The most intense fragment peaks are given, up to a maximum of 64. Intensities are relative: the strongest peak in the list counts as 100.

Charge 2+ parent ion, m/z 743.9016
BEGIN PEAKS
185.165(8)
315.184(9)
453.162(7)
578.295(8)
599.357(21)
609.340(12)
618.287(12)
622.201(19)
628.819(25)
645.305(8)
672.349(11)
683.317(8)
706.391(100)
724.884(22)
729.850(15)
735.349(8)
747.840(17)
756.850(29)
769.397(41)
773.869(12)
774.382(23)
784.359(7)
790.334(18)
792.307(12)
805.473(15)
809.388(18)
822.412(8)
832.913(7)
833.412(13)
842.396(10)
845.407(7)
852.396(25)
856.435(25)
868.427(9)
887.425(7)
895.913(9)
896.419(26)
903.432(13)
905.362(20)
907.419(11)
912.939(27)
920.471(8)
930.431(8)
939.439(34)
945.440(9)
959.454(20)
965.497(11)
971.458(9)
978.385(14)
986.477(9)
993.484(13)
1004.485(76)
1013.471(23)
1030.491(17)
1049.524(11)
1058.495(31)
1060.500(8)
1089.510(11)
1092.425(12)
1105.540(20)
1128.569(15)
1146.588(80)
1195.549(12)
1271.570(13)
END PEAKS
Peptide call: IVQPEDVPPGGPGPK [90%]
Mods: none; Precursor error: +4.0 ppm; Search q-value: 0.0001; Observed mass: 1485.789 Da
Interpreted peaks:
706.391 y8
1146.588 y12
628.819 y13-H2O++
1128.569 y12-H2O
609.340 y7
1049.524 y11
185.165 a2
920.471 y10

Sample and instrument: The study covers Homo sapiens and Toxoplasma gondii RH. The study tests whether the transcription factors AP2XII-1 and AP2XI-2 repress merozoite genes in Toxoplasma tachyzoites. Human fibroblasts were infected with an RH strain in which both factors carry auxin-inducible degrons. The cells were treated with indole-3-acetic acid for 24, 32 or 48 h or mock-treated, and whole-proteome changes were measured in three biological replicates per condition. Sample conditions: strain: RH AP2XII-1 mAID / AP2XI-2 mAID; material: infected human foreskin fibroblast cells; genotype: AP2XII-1 and AP2XI-2 conditional double knockdown (auxin-inducible degron); treatment: indole-3-acetic acid (AP2 depletion); time: 48 h; medium: DMEM with 10% fetal bovine serum. Proteolysis: trypsin. Instrument used: Q Exactive HF.